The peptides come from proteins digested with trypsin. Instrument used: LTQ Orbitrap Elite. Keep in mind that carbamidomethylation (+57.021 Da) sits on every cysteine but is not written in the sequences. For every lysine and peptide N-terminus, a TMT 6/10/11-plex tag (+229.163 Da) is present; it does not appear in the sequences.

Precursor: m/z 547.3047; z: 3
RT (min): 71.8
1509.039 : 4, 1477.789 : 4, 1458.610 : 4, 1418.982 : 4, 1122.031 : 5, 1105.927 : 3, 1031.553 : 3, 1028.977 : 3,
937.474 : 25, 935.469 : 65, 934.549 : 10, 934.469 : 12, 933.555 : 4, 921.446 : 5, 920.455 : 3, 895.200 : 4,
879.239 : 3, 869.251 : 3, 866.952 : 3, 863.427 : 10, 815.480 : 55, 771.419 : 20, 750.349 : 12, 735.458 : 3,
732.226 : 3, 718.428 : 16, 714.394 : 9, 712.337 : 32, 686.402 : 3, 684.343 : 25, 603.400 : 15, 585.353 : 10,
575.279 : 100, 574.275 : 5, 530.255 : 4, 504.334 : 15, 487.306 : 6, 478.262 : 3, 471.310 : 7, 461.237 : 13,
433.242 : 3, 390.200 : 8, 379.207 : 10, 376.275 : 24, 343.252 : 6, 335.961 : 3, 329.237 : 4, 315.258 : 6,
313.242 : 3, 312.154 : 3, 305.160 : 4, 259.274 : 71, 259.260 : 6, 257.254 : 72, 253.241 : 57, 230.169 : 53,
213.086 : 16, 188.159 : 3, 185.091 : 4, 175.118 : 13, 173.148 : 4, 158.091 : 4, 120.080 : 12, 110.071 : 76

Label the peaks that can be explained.
376.275 y1 +K, 504.334 y2 +Q, 603.400 y3 +V, 718.428 y4 +D, 815.480 y5 +P, 390.200 b1 +C, 461.237 b2 +A, 575.279 b3 +N, 712.337 b4 +H, 487.306 y2-NH3, 433.242 a2, 684.343 a4, 312.154 PDV internal, 110.071 imm. H, 230.169 intact tag

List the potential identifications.
CANHLPDVQK
Confidence: very high, 99%

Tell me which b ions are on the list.
b1, b2, b3 and b4.